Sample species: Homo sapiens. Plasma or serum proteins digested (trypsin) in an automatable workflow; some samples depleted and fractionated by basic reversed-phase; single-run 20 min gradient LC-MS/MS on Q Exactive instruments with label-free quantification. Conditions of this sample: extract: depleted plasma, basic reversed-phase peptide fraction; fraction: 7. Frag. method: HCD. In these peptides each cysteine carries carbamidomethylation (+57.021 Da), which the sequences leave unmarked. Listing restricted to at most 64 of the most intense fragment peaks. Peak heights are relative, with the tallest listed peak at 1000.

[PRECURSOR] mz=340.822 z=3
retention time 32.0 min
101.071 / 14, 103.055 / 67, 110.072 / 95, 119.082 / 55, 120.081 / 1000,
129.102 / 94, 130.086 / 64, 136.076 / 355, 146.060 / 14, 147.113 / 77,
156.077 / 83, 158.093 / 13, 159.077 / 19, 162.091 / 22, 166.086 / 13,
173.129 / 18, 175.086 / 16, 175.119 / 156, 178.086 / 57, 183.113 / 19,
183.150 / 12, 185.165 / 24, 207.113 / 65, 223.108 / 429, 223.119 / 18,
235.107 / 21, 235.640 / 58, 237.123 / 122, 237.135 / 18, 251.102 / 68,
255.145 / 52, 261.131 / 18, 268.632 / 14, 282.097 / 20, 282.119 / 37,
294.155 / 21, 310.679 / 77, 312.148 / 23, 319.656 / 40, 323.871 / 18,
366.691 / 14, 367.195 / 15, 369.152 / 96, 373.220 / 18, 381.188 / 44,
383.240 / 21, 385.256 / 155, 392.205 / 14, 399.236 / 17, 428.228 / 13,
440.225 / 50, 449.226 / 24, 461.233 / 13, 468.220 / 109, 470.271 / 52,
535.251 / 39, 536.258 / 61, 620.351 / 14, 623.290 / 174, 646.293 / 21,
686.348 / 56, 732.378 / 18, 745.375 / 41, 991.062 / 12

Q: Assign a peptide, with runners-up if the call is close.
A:
#1 FSYSSGHVH | very high

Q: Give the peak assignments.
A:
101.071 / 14 ?, 103.055 / 67 ?, 110.072 / 95 imm(H), 119.082 / 55 ?, 120.081 / 1000 imm(F),
129.102 / 94 ?, 130.086 / 64 ?, 136.076 / 355 imm(Y), 146.060 / 14 ?, 147.113 / 77 ?,
156.077 / 83 y1, 158.093 / 13 ?, 159.077 / 19 ?, 162.091 / 22 ?, 166.086 / 13 ?,
173.129 / 18 ?, 175.086 / 16 ?, 175.119 / 156 ?, 178.086 / 57 ?, 183.113 / 19 ?,
183.150 / 12 ?, 185.165 / 24 ?, 207.113 / 65 a2, 223.108 / 429 int. SY-CO, 223.119 / 18 ?,
235.107 / 21 b2, 235.640 / 58 ?, 237.123 / 122 ?, 237.135 / 18 y2-H2O, 251.102 / 68 int. SY,
255.145 / 52 y2, 261.131 / 18 ?, 268.632 / 14 y5²⁺, 282.097 / 20 ?, 282.119 / 37 int. SGH,
294.155 / 21 int. GHV, 310.679 / 77 ?, 312.148 / 23 y6²⁺, 319.656 / 40 ?, 323.871 / 18 ?,
366.691 / 14 ?, 367.195 / 15 ?, 369.152 / 96 int. SSGH, 373.220 / 18 ?, 381.188 / 44 int. SGHV,
383.240 / 21 ?, 385.256 / 155 ?, 392.205 / 14 y3, 399.236 / 17 ?, 428.228 / 13 ?,
440.225 / 50 ?, 449.226 / 24 y4, 461.233 / 13 ?, 468.220 / 109 ?, 470.271 / 52 ?,
535.251 / 39 ?, 536.258 / 61 y5, 620.351 / 14 ?, 623.290 / 174 y6, 646.293 / 21 ?,
686.348 / 56 ?, 732.378 / 18 ?, 745.375 / 41 ?, 991.062 / 12 ?